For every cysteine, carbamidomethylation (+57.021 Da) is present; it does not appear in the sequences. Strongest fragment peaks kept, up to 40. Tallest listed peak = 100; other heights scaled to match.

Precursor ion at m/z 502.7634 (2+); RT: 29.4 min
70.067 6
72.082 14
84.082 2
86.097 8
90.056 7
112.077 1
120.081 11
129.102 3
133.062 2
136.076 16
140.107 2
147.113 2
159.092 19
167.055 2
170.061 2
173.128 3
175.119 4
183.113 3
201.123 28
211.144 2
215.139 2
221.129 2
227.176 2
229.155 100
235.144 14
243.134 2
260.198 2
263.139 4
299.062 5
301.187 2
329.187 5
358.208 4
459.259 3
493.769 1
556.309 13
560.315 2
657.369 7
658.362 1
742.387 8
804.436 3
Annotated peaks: 70.067 [imm P] | 72.082 [imm V] | 84.082 [imm K-NH3] | 129.102 [y1-H2O+] | 136.076 [imm Y] | 147.113 [y1+] | 159.092 [imm W] | 221.129 [y5-H2O++] | 235.144 [a2+] | 263.139 [b2+] | 301.187 [y3+] | 358.208 [y4+] | 459.259 [y5+] | 556.309 [y6+] | 742.387 [y7+]
Proposed peptide: VYWPTGPGK
Est. probability: 0.99
Chemical formula: C49H69N11O12
Mass error: -0.5 ppm
Backbone bonds with an ion: 6 of 8
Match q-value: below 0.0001
From protein: Oxidoreductase, aldo/keto reductase family (MXAN_6482, Q1CYB9)
Position in protein: 81-89
Precursor neutral mass: 1003.512 Da

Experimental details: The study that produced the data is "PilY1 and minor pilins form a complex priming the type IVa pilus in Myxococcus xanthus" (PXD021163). The material is from Myxococcus xanthus DK 1622. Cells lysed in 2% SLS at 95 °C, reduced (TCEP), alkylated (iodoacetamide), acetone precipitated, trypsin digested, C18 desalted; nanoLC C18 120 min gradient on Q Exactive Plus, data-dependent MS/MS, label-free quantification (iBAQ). Sample conditions: strain: DK1622 derivative. Proteolysis: trypsin.